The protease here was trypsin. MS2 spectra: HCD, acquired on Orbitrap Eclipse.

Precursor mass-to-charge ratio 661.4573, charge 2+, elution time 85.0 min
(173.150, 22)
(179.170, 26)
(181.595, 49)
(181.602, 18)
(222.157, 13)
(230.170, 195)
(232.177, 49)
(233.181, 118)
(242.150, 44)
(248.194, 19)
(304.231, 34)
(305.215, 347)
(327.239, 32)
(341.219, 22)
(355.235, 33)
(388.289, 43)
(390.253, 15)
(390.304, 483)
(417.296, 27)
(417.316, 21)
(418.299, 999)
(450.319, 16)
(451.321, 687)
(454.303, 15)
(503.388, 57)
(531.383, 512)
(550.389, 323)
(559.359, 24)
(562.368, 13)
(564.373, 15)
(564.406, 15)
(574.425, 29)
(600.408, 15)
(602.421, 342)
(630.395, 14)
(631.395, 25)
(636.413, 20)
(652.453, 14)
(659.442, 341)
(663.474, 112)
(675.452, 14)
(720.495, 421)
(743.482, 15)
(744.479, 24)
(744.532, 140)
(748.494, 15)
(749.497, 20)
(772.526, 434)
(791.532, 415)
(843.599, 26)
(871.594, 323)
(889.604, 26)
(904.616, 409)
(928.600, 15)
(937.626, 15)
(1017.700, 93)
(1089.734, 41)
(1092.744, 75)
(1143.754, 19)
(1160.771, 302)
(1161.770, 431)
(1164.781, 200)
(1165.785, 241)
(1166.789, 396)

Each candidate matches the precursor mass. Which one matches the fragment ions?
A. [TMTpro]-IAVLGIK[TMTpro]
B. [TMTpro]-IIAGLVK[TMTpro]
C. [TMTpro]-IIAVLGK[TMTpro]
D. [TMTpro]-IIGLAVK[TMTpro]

Chosen: B ([TMTpro]-IIAGLVK[TMTpro]).

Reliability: 0.99
Fragment annotation:
242.150  int IAG
305.215  intact tag
341.219  int AGLV
355.235  int IAGL
390.304  a1
418.299  b1
451.321  y1
503.388  a2
531.383  b2
550.389  y2
574.425  a3
602.421  b3
652.453  prec-H2O 2+
659.442  b4
663.474  y3
720.495  y4
744.532  a5
772.526  b5
791.532  y5
843.599  a6
871.594  b6
904.616  y6